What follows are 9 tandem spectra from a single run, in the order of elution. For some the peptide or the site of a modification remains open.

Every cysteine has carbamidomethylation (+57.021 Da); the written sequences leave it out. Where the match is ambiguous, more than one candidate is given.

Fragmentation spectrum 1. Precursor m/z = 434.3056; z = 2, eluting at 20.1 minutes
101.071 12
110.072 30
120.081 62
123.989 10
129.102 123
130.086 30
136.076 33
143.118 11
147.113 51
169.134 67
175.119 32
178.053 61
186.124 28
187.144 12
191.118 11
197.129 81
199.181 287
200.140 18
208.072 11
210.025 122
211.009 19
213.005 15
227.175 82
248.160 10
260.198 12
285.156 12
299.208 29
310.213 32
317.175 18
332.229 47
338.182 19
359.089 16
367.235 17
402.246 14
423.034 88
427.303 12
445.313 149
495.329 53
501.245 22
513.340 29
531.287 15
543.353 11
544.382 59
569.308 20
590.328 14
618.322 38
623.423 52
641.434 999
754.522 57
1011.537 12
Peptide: ILPVIGKK, secure, 98%
Fragment ions: y1 147.113; y3 332.229; y4 445.313; y5 544.382; y6 641.434; y7 754.522; b2 227.175; y1-18 129.102; y1-17 130.086; y4-18 427.303; a2 199.181; int(PV-28) 169.134; int(GK) 186.124; int(PV) 197.129; int(IGK) 299.208; int(LPV) 310.213; int(PVIG) 367.235; int(PVIGK) 495.329

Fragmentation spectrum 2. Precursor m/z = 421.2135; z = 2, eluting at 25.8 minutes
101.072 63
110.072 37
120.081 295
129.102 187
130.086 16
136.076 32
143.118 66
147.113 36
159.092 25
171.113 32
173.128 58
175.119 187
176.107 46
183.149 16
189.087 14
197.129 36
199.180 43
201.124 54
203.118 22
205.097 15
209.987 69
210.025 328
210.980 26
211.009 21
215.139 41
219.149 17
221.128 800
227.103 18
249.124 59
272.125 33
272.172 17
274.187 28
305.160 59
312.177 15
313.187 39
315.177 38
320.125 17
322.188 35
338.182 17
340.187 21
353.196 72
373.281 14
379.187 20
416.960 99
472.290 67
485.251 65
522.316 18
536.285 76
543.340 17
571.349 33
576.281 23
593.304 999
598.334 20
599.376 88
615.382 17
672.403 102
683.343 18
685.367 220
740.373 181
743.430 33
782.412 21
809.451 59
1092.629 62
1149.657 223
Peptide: TFGDVFR, probable, 85%; else another sequence or form, outside chance, 15%
Fragment ions: y1 175.119; y2 322.188; y4 536.285; y5 593.304; y6 740.373; b2 249.124; y2-17 305.160; y5-17 576.281; a2 221.128; int(FG) 205.097; int(GDV) 272.125; int(FGD) 320.125; imm(F) 120.081

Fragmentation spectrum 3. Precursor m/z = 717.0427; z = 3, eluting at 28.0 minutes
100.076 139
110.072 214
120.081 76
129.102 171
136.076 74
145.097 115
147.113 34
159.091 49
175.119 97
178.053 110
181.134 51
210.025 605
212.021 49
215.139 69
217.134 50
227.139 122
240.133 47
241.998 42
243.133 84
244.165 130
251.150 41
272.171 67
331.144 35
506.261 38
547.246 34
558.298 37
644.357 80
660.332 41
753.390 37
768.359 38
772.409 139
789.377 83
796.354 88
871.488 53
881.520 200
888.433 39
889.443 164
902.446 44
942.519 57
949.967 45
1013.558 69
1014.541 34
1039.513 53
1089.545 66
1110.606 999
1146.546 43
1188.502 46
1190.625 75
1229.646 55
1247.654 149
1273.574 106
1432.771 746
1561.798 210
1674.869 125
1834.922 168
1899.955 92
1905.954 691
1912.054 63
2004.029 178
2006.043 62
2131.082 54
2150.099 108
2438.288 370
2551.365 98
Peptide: unassigned

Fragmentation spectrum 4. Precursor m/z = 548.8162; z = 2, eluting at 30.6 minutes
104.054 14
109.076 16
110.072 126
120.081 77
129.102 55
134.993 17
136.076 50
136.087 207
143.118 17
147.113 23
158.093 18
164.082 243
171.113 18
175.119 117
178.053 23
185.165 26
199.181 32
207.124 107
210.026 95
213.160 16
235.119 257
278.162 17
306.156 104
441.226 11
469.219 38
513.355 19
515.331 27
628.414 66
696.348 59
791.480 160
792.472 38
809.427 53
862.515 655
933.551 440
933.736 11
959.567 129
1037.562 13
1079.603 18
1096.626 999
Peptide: HPNYLLALR, favoured, 65%; else another sequence or form, outside chance, 35%
Fragment ions: y1 175.119; y7 862.515; y8 959.567; b2 235.119; b7 809.427; y1-17 158.093; a2 207.124; prec 1096.626; imm(H) 110.072; imm(Y) 136.076

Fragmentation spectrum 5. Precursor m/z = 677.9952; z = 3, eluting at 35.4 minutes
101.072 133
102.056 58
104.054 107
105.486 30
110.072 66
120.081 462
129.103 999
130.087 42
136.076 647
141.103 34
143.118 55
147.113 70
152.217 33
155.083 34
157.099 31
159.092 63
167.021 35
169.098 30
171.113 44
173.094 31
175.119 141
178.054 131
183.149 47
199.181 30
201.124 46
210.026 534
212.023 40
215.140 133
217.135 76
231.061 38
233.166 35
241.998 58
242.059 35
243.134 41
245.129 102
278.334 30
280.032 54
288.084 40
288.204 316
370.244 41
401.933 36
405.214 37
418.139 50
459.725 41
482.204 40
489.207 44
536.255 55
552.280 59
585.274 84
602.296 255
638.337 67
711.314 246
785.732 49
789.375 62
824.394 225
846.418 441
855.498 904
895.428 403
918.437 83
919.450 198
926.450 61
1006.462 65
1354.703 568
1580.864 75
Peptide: KDNMLPFYQALCEQFK, probable, 90%
Fragment ions: y1 147.113; y5 711.314; y6 824.394; y7 895.428; b4 489.207; b5 602.296; b7 846.418; y1-18 129.103; y1-17 130.087; y3-17 405.214; y8-17 1006.462; b5-17 585.274; int(CEQ) 418.139; imm(Q) 101.072; imm(E) 102.056; imm(M) 104.054; imm(F) 120.081; imm(Y) 136.076

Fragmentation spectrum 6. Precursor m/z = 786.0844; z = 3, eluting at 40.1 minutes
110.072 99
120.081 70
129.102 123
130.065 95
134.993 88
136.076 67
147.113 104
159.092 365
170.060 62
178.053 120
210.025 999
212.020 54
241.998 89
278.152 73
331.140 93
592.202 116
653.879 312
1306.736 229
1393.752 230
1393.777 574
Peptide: WGSYDVAAISPLGLHVAEVLMK, uncertain, 60%; else another sequence or form, uncertain, 40%
Fragment ions: y1 147.113; y2 278.152; y12 1306.736; y12^2 653.879; y13 1393.777; b3 331.140; y1-18 129.102; imm(H) 110.072; imm(Y) 136.076; imm(W) 159.092

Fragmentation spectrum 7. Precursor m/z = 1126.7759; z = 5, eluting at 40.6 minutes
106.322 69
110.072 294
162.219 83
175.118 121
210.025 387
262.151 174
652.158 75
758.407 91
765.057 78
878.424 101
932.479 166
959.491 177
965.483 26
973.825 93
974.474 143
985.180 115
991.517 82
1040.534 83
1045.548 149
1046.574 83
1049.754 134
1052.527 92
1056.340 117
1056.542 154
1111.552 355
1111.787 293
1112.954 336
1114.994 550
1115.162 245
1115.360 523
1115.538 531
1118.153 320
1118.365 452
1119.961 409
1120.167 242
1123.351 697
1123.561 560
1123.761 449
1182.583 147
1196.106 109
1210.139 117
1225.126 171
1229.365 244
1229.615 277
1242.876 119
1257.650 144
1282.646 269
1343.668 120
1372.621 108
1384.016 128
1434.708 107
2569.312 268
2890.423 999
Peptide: no peptide assigned

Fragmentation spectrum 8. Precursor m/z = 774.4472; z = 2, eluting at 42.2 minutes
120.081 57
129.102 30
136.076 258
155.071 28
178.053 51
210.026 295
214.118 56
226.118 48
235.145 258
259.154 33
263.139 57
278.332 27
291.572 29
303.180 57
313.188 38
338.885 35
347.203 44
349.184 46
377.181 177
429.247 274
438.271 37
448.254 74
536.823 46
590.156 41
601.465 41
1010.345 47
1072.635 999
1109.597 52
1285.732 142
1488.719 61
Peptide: YVGGVPQVLLDFIK, uncertain, 60%; else another sequence or form, uncertain, 40%
Fragment ions: y9 1072.635; y9^2 536.823; y12 1285.732; b2 263.139; b4 377.181; y1-18 129.102; a2 235.145; a4 349.184; int(VGG) 214.118; int(PQ) 226.118; int(VGGV) 313.188; int(PQVL) 438.271; imm(F) 120.081; imm(Y) 136.076

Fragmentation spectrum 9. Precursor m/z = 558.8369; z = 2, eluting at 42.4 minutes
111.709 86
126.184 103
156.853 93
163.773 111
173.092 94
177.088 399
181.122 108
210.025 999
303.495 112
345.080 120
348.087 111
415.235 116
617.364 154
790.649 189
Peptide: TATILAAEAKK, uncertain, 60%; else another sequence or form, uncertain, 40%
Fragment ions: y6 617.364; b2 173.092

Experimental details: Origin (species): Acanthamoeba castellanii str. Neff. Recorded for this sample: strain: Neff; material: purified mature cyst walls. The peptides result from digestion with trypsin.